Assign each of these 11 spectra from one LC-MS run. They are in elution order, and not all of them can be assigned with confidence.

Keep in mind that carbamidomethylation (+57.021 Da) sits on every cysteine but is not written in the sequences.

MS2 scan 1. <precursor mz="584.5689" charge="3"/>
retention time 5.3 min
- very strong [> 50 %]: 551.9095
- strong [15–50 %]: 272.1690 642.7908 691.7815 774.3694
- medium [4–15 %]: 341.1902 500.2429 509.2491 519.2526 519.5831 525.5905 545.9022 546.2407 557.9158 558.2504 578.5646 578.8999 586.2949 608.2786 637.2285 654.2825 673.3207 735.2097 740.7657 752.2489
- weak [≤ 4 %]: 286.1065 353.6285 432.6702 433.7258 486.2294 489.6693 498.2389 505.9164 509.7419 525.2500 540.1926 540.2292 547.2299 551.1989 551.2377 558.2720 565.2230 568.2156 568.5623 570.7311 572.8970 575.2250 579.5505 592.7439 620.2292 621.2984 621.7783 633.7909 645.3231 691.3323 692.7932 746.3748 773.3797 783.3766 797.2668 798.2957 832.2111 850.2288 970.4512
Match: RPSSSASTKDS[+79.9663]ES[+79.9663]PR, 99%
Formula: C62H108N22O33P2; Matched intensity: 68%; Order not shown by the fragments: P2-S3, S4-A6, E12-S13, P14-R15
Identified fragments:
y2+ 272.1690
b3+ 341.1902
y7++ 489.6693
b5-NH3+ 498.2389
b10-H2O++ 500.2429
b10++ 509.2491
y8++ 540.1926
parent-H3PO4+++ 551.9095
y4+ 568.2156
parent-H2O+++ 578.5646
parent-NH3+++ 578.8999
b6+ 586.2949
b11++ 592.7439
b12-H3PO4++ 608.2786
y5-H3PO4+ 637.2285
a7+ 645.3231
b7+ 673.3207
b13-H3PO4++ 691.7815
y5+ 735.2097
b13++ 740.7657
a8+ 746.3748
y6-H3PO4+ 752.2489
b8+ 774.3694
y14++ 798.2957
y6-H2O+ 832.2111
y6+ 850.2288

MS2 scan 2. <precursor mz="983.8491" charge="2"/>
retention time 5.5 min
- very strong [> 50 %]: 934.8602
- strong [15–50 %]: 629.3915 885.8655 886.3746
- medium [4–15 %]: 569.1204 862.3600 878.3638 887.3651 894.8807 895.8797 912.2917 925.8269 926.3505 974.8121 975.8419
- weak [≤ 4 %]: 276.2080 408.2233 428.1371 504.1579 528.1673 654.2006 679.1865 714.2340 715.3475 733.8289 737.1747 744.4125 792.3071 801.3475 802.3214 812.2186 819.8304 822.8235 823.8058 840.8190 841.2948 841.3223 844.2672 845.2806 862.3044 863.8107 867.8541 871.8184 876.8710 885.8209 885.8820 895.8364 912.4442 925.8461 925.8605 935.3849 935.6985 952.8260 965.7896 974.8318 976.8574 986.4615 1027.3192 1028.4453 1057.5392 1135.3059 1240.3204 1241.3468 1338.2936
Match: GNDS[+79.9663]DGEGES[+79.9663]DDPEKKK, 90%
Formula: C70H113N21O41P2; Matched intensity: 44%; Order not shown by the fragments: G1-D3, S4-D5, G6-G8, E9-D11, P13-K17
Identified fragments:
b6-H3PO4+ 528.1673
b5+ 569.1204
y5+ 629.3915
b8-H3PO4+ 714.2340
b7-H2O+ 737.1747
y6+ 744.4125
b8+ 812.2186
y14++ 840.8190
y14++ iso1 841.3223
parent-H3PO4++ 934.8602
parent-H2O++ 974.8318
b12-H3PO4+ 1240.3204
b12+ 1338.2936

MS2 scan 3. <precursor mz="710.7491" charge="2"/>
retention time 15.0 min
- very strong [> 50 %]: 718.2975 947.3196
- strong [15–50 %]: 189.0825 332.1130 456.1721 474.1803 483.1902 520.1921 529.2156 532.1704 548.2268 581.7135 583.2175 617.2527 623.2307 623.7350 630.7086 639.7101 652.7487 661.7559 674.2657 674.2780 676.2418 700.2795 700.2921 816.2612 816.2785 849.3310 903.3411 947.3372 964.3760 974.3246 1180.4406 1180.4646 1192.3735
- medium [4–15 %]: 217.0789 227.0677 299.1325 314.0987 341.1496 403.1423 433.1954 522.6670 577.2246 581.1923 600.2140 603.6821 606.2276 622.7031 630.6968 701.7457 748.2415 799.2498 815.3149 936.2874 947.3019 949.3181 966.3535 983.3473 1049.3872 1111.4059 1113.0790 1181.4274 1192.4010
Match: AASEDMTS[+79.9663]DEER, 98%
Formula: C50H82N15O29PS; Matched intensity: 41%; Order not shown by the fragments: S3-D5, T7-S8, D9-R12
Identified fragments:
b4-H2O+ 341.1496
int ASED 403.1423
b5-H2O+ 456.1721
b5+ 474.1803
y8-H2O++ 522.6670
y4+ 548.2268
y5-H3PO4+ 617.2527
y10-H2O++ 630.7086
y10++ 639.7101
parent-H3PO4++ 661.7559
parent-H2O++ 701.7457
y6-H3PO4+ 718.2975
y6-NH3+ 799.2498
y6+ 816.2785
y7-H3PO4+ 849.3310
y7+ 947.3196
y8-H3PO4+ 964.3760
y10-H3PO4+ 1180.4406

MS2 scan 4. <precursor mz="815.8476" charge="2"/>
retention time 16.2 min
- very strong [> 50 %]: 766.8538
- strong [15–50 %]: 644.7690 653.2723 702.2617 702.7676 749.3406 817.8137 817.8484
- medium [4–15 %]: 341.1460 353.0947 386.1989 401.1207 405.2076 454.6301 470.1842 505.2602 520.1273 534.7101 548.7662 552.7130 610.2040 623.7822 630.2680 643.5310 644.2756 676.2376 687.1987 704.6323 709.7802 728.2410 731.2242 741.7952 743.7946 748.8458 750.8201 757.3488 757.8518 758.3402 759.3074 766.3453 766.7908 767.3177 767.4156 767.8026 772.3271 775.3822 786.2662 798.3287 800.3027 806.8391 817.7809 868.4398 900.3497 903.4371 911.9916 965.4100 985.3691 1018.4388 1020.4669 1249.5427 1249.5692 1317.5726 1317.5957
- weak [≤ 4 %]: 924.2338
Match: SKST[+79.9663]EDGAELEEQK, 50%; alternatively SKS[+79.9663]TEDGAELEEQK, 35%
Positional isomers that this scan does not fully resolve.
Identified fragments (best match):
b4-H3PO4+ 386.1989
b6-H3PO4+ 630.2680
b6+ 728.2410
b8-H3PO4+ 758.3402
parent-H3PO4++ 766.8538
y13++ 772.3271
y6+ 775.3822
parent-H2O++ 806.8391
y8+ 903.4371
y12-H3PO4+ 1317.5726

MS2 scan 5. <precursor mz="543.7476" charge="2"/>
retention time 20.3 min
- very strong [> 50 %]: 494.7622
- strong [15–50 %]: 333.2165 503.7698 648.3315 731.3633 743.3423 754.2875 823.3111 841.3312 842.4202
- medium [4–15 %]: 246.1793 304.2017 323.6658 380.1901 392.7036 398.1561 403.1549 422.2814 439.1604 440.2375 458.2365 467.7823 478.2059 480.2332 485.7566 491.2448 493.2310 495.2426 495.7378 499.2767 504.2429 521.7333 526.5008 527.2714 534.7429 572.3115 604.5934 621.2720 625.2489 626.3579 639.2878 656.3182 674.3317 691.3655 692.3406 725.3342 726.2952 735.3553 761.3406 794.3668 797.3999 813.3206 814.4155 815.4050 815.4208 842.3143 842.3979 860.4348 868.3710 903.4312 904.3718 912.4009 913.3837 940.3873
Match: TRT[+79.9663]WESVK, 75%; alternatively T[+79.9663]RTWESVK, 20%
Positional isomers that this scan does not fully resolve.
Identified fragments (best match):
y2+ 246.1793
y3+ 333.2165
y7++ 493.2310
parent-H3PO4++ 494.7622
b4-H3PO4+ 527.2714
parent-H2O++ 534.7429
b4+ 625.2489
y5+ 648.3315
b5-H3PO4+ 656.3182
a5+ 726.2952
y6-H3PO4+ 731.3633
b6-H3PO4+ 743.3423
b5+ 754.2875
b6-H2O+ 823.3111
b6+ 841.3312
b7-H3PO4+ 842.4202
a7+ 912.4009
b7+ 940.3873

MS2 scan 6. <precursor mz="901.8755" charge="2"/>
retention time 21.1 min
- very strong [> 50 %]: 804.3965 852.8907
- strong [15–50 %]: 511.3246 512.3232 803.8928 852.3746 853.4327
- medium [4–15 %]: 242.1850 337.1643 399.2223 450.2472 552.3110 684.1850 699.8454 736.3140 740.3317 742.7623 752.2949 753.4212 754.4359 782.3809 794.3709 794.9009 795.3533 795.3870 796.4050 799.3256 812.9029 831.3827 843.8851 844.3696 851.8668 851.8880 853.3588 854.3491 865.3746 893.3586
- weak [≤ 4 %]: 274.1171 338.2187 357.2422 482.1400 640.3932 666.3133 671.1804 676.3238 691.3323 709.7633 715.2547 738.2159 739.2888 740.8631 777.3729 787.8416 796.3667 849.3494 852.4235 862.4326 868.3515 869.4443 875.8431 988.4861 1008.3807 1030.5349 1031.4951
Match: AHQITDES[+79.9663]LES[+79.9663]TRR, 45%; alternatively AHQITDESLES[+79.9663]T[+79.9663]RR, 25%; alternatively AHQITDES[+79.9663]LEST[+79.9663]RR, 20%
Positional isomers that this scan does not fully resolve.
Identified fragments (best match):
b4+ 450.2472
b6+ 666.3133
b7+ 795.3533
parent-H3PO4++ 852.8907
parent-NH3++ 893.3586
y7+ 1008.3807

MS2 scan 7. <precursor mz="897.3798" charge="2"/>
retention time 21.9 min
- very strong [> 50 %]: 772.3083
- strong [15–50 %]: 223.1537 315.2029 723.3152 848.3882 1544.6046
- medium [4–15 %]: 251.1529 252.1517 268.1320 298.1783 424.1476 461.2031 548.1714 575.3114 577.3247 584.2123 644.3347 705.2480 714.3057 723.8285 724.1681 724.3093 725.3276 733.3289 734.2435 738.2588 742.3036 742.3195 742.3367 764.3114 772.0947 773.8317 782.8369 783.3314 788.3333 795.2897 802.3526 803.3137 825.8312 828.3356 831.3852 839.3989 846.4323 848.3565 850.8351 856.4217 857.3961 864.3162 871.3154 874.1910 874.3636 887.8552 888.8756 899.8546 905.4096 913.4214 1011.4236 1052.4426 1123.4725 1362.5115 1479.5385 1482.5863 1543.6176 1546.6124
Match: LHPCTSSGPDS[+79.9663]PYPAK, 90%
Formula: C74H113N20O28PS; Matched intensity: 52%; Order not shown by the fragments: L1-H2, P3-S7, G8-D10, P12-Y13, P14-K16
Identified fragments:
a2+ 223.1537
b2+ 251.1529
y3-NH3+ 298.1783
y3+ 315.2029
y5+ 575.3114
y6-H3PO4+ 644.3347
y14-H3PO4++ 723.3152
y6-H2O+ 724.3093
y6+ 742.3195
y14++ 772.3083
b7+ 783.3314
parent-H3PO4++ 848.3882
y8-H3PO4+ 856.4217
parent-NH3++ 888.8756
y9+ 1011.4236
b10+ 1052.4426
b13+ 1479.5385
y14+ 1543.6176

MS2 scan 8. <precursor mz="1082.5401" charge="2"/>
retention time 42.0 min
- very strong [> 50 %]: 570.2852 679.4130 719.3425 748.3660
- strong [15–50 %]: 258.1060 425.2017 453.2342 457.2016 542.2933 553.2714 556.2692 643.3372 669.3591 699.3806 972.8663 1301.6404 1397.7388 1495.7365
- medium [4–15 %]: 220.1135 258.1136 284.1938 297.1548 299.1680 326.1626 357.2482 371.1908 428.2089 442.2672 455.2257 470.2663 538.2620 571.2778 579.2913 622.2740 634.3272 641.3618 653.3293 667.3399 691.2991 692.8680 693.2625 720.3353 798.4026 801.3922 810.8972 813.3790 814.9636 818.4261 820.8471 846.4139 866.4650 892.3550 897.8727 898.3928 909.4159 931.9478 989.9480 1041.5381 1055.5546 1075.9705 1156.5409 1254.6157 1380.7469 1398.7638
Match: AQQELVPPQQQAS[+79.9663]PPQLPK, 90%
Formula: C92H151N26O32P; Matched intensity: 45%; Order not shown by the fragments: A1-E4, Q9-A12, P14-Q16, L17-K19
Identified fragments:
y3+ 357.2482
int QEL 371.1908
b4+ 457.2016
a5+ 542.2933
b5-NH3+ 553.2714
b5+ 570.2852
int PPQQQ 579.2913
a6+ 641.3618
b6+ 669.3591
y6+ 679.4130
y13-H3PO4++ 699.3806
y13++ 748.3660
y7+ 846.4139
y10-NH3+ 1156.5409
y11+ 1301.6404
y13-H3PO4+ 1397.7388
y13+ 1495.7365

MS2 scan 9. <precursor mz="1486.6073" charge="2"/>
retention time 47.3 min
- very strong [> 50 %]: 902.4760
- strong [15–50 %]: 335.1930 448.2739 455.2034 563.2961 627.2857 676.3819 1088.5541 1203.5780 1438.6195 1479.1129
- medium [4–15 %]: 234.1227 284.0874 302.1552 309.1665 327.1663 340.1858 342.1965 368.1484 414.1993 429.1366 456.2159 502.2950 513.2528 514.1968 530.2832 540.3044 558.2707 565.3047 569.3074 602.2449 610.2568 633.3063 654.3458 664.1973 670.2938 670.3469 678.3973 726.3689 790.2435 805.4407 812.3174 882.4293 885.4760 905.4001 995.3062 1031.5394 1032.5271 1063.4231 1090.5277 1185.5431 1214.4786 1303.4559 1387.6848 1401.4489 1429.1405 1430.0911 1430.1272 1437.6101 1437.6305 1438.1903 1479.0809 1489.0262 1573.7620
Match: LHGGFDSDCS[+79.9663]EDGEALNGEPELDLTSK, 55%; alternatively LHGGFDS[+79.9663]DCSEDGEALNGEPELDLTSK, 35%
Positional isomers that this scan does not fully resolve.
Identified fragments (best match):
y3+ 335.1930
int PEL 340.1858
int LNGE 414.1993
y4+ 448.2739
y5+ 563.2961
b6+ 627.2857
y6+ 676.3819
y7+ 805.4407
y8+ 902.4760
y9+ 1031.5394
y19-H2O++ 1063.4231
y10+ 1088.5541
y11-NH3+ 1185.5431
y26++ 1430.0911
parent-H3PO4++ 1437.6305

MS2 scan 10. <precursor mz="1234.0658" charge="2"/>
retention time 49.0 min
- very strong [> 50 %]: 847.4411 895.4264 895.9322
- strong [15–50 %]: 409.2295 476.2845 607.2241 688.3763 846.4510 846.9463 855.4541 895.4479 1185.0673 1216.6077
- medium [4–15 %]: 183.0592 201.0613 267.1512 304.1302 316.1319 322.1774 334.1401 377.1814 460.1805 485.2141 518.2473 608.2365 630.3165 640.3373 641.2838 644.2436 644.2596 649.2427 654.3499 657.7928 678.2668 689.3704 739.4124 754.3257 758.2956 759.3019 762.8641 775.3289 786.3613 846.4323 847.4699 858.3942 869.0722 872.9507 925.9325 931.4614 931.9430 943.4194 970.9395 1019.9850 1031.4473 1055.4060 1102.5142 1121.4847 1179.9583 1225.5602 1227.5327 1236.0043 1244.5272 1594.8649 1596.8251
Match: DFTNEAPPAPLPDASASPLS[+79.9663]PHR, 90%
Formula: C105H160N29O38P; Matched intensity: 46%; Order not shown by the fragments: D1-E5, P8-A9, P10-L11, P12-D13, S15-S17, P18-S20, P21-R23
Identified fragments:
y3+ 409.2295
b4-H2O+ 460.1805
int PPAPL 476.2845
b5+ 607.2241
y12++ 657.7928
b6+ 678.2668
y6-H3PO4+ 688.3763
b7-NH3+ 758.2956
y14++ 762.8641
b7+ 775.3289
y6+ 786.3613
y8-H3PO4+ 846.4510
y17++ 895.4264
y17++ iso1 895.9322
b9+ 943.4194
y9+ 1031.4473
y10+ 1102.5142
parent-H3PO4++ 1185.0673
y12-H3PO4+ 1216.6077
parent-NH3++ 1225.5602
y16-H3PO4+ 1594.8649

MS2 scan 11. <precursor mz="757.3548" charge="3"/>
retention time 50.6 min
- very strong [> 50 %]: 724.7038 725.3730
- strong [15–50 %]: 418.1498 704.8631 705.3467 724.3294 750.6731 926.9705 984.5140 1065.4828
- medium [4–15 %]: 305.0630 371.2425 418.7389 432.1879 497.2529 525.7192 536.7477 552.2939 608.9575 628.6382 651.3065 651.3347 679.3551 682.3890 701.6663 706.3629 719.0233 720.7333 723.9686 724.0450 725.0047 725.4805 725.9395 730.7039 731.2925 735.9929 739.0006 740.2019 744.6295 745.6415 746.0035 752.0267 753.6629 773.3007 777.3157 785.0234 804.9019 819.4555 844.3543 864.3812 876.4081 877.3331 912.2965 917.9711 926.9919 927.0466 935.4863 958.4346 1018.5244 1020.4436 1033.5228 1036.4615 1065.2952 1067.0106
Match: HS[+79.9663]LPFSLPSQMEPRPDVPR, 90%
Formula: C97H153N28O31PS; Matched intensity: 28%; Order not shown by the fragments: P4-F5, S6-L7, P8-E12, P13-D16, V17-R19
Identified fragments:
b2+ 305.0630
y3+ 371.2425
b3+ 418.1498
y7++ 418.7389
b6-H3PO4+ 651.3347
y12++ 704.8631
parent-H3PO4+++ 724.7038
b6-H2O+ 731.2925
y14++ 804.9019
y7-NH3+ 819.4555
y16-H2O++ 917.9711
y16++ 926.9705
y18++ 1067.0106

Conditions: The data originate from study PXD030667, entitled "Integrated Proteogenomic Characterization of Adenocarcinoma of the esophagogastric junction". The specimen is from Homo sapiens. Proteogenomic study of adenocarcinoma of the esophagogastric junction (AEG), profiling the proteome and phosphoproteome of tumor tissues and paired normal adjacent tissues from 103 untreated patients. Tumor versus normal differences and proteomic subtypes of tumors were examined. The proteins underwent trypsin digestion. Measurements were performed with autoflex as the instrument.